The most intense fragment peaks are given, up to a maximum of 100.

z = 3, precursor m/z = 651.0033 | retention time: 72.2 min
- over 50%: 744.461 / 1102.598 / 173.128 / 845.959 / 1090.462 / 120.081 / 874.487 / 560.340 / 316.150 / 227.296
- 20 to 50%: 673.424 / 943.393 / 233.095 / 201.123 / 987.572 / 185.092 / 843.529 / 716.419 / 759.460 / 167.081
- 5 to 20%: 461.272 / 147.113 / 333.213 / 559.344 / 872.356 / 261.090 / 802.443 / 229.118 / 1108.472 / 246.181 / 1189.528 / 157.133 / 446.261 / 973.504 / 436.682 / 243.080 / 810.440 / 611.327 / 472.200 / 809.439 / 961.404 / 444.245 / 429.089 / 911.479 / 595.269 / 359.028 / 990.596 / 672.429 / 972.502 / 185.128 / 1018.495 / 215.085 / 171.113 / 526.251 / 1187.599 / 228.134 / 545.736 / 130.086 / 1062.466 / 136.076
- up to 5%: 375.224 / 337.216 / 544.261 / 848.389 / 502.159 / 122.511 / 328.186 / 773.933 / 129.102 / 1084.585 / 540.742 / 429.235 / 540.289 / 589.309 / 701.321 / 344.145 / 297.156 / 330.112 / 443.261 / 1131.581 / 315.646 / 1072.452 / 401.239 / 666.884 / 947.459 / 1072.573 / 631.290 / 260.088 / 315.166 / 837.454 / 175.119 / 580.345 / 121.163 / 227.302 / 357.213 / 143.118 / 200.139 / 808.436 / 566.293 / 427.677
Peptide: EMSGDVRDAFVAIVQSVK, probability 99%
PTMs: none | Formula: C84H139N23O28S | Explained intensity: 54% | Observed mass: 1949.988 Da
Assigned peaks: immonium F 120.081, y1-H2O 129.102, y1-NH3 130.086, int VA-CO 143.118, y1 147.113, int AI-CO 157.133, int VA 171.113, int AI 185.128, int VQ-CO 200.139, int VQ 228.134, a2 233.095, b2-H2O 243.080, y2 246.181, int SGD 260.088, b2 261.090, int VQS-H2O 297.156, int VQS 315.166, b3-H2O 330.112, y3 333.213, y6++ 337.216, b8-H2O++ 436.682, y4-H2O 443.261, y4-NH3 444.245, y4 461.272, b9-H2O++ 472.200, b5-H2O 502.159, b10-H2O++ 545.736, y5 560.340, b11-H2O++ 595.269, y12++ 666.884, y6 673.424, y13++ 716.419, y7 744.461, y14++ 773.933, y15++ 802.443, y16-NH3++ 837.454, y8 843.529, y16++ 845.959, b8-H2O 872.356, y17++ 911.479, b9-H2O 943.393, b9 961.404, y9 990.596, b10-H2O 1090.462, b10 1108.472, b11-H2O 1189.528
Apparently also in the isolation window: SLDLDSIIAEVK, 2+, precursor 651.86. Ions: b2 201.123, b3 316.150, y3 375.224, b4 429.235, y4 446.261, b5 544.261, y5 559.344, b6 631.290, y6 672.429, y7 759.460, y8 874.487, y9 987.572, y10 1102.598

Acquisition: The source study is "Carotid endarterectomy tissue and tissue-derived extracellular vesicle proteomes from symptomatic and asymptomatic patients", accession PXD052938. The sample was taken from Homo sapiens. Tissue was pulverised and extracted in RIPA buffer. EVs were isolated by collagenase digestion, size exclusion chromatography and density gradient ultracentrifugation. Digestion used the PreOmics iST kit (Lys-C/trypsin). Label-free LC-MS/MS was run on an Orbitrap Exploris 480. Enzyme used for proteolysis: trypsin. Measured on Orbitrap Exploris 480 (HCD).